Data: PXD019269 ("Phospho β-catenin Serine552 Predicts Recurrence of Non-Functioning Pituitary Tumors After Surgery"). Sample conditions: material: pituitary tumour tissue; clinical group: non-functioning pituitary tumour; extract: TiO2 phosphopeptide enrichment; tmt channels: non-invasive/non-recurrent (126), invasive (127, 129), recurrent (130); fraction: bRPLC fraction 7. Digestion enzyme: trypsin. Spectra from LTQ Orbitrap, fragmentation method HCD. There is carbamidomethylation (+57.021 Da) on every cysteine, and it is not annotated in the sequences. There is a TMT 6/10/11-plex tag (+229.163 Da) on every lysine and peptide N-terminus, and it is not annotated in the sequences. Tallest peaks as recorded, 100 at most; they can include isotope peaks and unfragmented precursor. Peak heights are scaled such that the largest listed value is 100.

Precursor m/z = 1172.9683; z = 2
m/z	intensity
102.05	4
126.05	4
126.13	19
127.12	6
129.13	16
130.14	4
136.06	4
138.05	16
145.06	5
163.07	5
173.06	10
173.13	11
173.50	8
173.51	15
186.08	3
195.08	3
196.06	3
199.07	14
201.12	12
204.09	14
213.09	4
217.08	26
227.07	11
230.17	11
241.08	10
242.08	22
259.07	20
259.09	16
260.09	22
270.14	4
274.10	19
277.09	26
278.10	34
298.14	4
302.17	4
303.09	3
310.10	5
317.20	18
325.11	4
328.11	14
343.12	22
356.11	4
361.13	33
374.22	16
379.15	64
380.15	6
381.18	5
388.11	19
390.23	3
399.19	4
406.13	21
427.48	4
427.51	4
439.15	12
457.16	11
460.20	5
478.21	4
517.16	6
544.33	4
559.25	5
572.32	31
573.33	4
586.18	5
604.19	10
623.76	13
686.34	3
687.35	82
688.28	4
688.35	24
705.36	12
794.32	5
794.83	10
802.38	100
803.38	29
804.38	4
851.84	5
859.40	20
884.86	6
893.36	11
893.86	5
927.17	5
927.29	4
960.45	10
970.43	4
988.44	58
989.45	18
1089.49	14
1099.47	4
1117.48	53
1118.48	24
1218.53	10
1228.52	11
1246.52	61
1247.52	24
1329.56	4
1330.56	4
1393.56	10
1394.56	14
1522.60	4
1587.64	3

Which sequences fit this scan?
- SGPTDDGEEEM[Oxidation]EEDTVTN[Deamidated]GS (near certain)

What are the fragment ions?
163.07: y(2) +GS; 278.10: y(3) +N[Deamidated]; 379.15: y(4) +T; 478.21: y(5) +V; 317.20: b(1) +S; 374.22: b(2) +G; 572.32: b(4) +PT; 687.35: b(5) +D; 802.38: b(6) +D; 859.40: b(7) +G; 988.44: b(8) +E; 1117.48: b(9) +E; 1246.52: b(10) +E; 1393.56: b(11) +M[Oxidation]; 1522.60: b(12) +E; 145.06: y(2)-H2O; 260.09: y(3)-H2O; 361.13: y(4)-H2O; 460.20: y(5)-H2O; 970.43: b(8)-H2O; 1099.47: b(9)-H2O; 1228.52: b(10)-H2O; 1329.56: b(11)-CH4SO; 1587.64: b(13)-CH4SO; 544.33: a(4); 960.45: a(8); 1089.49: a(9); 1218.53: a(10); 173.06: internal DG; 173.13: internal TV-CO; 199.07: internal TD-H2O; 201.12: internal TV; 217.08: internal TD; 241.08: internal EE-H2O; 259.07: internal EM[Oxidation]-H2O; 259.09: internal EE; 274.10: internal TN[Deamidated]G; 277.09: internal EM[Oxidation]; 302.17: internal TVT; 388.11: internal EEM[Oxidation]-H2O; 406.13: internal EEM[Oxidation]; 102.05: E immonium; 230.17: whole tag; 126.13: reporter; 127.12: reporter; 129.13: reporter; 130.14: reporter; 380.15: y(4)+i; 573.33: b(4)+i; 688.35: b(5)+i; 803.38: b(6)+i; 804.38: b(6)+2i; 989.45: b(8)+i; 1118.48: b(9)+i; 1247.52: b(10)+i; 1330.56: b(11)-CH4SO+i; 1394.56: b(11)+i